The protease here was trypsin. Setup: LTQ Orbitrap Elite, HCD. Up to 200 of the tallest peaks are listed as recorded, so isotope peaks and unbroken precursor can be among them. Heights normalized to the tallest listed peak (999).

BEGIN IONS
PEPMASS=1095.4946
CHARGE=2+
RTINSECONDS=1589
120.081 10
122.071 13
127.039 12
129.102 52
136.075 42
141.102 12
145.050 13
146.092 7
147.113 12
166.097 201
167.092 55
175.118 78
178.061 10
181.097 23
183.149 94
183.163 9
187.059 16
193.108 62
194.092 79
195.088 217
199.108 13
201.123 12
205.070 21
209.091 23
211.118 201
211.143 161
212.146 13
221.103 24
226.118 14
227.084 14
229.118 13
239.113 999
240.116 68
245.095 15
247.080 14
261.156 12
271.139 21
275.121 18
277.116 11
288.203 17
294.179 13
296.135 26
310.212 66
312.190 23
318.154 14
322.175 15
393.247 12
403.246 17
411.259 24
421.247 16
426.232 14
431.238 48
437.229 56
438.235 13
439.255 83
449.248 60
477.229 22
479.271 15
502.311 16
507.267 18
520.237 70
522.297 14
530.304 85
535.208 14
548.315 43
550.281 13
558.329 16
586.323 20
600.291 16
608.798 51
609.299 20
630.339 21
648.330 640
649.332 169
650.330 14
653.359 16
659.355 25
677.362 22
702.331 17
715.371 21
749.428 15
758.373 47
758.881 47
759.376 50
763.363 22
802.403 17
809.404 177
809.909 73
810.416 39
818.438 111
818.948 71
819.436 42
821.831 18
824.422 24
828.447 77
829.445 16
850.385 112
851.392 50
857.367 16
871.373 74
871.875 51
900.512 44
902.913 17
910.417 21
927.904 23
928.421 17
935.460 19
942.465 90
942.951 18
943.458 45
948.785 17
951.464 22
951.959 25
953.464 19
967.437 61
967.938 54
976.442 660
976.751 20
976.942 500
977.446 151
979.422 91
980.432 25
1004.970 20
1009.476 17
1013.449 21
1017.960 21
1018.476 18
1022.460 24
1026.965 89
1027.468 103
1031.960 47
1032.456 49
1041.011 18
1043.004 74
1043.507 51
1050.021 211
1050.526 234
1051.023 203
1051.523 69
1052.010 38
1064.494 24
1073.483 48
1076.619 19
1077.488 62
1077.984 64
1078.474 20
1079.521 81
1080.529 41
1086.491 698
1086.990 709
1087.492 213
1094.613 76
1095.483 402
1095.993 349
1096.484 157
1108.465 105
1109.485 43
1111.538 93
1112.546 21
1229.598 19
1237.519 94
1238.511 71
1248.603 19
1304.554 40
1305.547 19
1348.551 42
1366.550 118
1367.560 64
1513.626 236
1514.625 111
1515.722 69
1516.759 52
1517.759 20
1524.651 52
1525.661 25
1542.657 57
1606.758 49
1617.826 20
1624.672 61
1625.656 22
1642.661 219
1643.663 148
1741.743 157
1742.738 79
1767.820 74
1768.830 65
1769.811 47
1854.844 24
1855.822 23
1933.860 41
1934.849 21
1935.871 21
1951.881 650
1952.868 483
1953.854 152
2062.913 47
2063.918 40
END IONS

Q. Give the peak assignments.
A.
239.113,b2
1086.990,p-H2O 2+ isotope
1086.491,p-H2O 2+
976.442,y16 2+
1951.881,y16
648.330,y5
976.942,y16 2+ isotope
1952.868,y16 isotope
1513.626,y12
1642.661,y13
1087.492,p-H2O 2+ 2nd isotope
211.118,a2
649.332,y5 isotope
211.143,int. PL
1741.743,y14
977.446,y16 2+ 2nd isotope
1643.663,y13 isotope
1366.550,y11
850.385,y7
1514.625,y12 isotope
1108.465,y9
1027.468,y17 2+ isotope
183.149,int. PL-CO
1237.519,y10
979.422,y8
1026.965,y17 2+
530.304,b5-H2O
439.255,int. PLVE
1742.738,y14 isotope
871.373,y14 2+
520.237,y4
240.116,b2 isotope
310.212,int. PLV
1367.560,y11 isotope
1624.672,y13-H2O
967.437,y16-H2O 2+
449.248,b4
1542.657,b13
967.938,y16-H2O 2+ isotope
1524.651,b13-H2O
871.875,y14 2+ isotope
851.392,y7 isotope
431.238,b4-H2O
548.315,b5
1348.551,y11-H2O
1933.860,y16-H2O
980.432,y8 isotope
1525.661,b13-H2O isotope
659.355,b6-H2O
411.259,int. TPLV
1854.844,y15
824.422,b7
1064.494,b9-H2O
221.103,b2-H2O
927.904,y15 2+
181.097,int. TP-H2O
312.190,int. TPL
677.362,b6
763.363,y6
1625.656,y13-NH3
1017.960,y17-H2O 2+
1934.849,y16-H2O isotope
1013.449,b17-NH3 2+
586.323,int. PLVEF
935.460,b8-H2O
953.464,b8
821.831,y13 2+
650.330,y5 2nd isotope
318.154,b3-H2O
294.179,int. TPL-H2O
212.146,int. PL isotope
199.108,int. TP
229.118,int. VE
201.123,int. VE-CO
277.116,int. EF
120.081,imm F

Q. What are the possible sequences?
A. HTPLVEFEEEESDKRESE
How sure: confident, 99%
Other contenders: none in contention

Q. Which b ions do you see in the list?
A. b2, b4, b5, b6, b7, b8 and b13.

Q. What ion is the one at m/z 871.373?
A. The peak at m/z 871.373 belongs to y14 2+, i.e. the last 14 residues (VEFEEEESDKRESE), charge 2+.